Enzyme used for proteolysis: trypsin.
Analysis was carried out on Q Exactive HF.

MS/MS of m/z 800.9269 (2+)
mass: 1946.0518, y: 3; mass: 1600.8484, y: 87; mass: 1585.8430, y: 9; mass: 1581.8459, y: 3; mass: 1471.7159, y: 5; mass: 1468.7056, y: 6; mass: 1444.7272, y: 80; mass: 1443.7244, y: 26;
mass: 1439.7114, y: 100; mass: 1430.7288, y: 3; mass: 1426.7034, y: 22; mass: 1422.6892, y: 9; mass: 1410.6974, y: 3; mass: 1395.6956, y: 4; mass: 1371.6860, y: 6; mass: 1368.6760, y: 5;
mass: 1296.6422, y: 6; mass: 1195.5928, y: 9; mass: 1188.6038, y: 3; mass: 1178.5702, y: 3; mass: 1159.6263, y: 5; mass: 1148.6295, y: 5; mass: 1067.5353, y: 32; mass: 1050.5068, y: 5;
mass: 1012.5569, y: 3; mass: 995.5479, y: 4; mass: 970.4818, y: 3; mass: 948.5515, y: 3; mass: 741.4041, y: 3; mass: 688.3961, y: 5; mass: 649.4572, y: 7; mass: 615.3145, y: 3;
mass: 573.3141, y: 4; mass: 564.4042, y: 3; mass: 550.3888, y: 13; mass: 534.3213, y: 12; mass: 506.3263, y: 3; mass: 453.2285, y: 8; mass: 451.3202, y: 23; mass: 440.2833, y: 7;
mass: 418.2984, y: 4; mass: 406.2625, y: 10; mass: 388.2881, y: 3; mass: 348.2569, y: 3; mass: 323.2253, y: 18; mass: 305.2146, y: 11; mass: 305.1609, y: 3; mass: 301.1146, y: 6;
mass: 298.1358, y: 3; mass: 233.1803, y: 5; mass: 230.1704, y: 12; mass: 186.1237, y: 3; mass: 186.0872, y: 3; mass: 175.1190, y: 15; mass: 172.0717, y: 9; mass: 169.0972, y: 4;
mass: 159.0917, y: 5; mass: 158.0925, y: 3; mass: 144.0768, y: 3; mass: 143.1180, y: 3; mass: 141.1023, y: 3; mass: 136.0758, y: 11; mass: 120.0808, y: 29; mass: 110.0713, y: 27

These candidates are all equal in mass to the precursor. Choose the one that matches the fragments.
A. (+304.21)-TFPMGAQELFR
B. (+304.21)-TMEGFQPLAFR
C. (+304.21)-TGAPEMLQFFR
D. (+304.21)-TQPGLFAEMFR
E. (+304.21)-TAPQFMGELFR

Which one? D, (+304.21)-TQPGLFAEMFR. Matched b and y ions: 3 for A, 3 for B, 6 for C, 10 for D and 3 for E.

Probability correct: 0.99
Explained peaks: y1 = 175.1190 | y3 = 453.2285 | y8 = 970.4818 | y9 = 1067.5353 | y10 = 1195.5928 | b1 = 406.2625 | b2 = 534.3213 | b4 = 688.3961 | b6 = 948.5515 | b8 = 1148.6295 | y1-NH3 = 158.0925 | y2-NH3 = 305.1609 | y9-NH3 = 1050.5068 | y10-NH3 = 1178.5702 | a2 = 506.3263 | parent = 1600.8484 | immonium F = 120.0808 | whole tag = 305.2146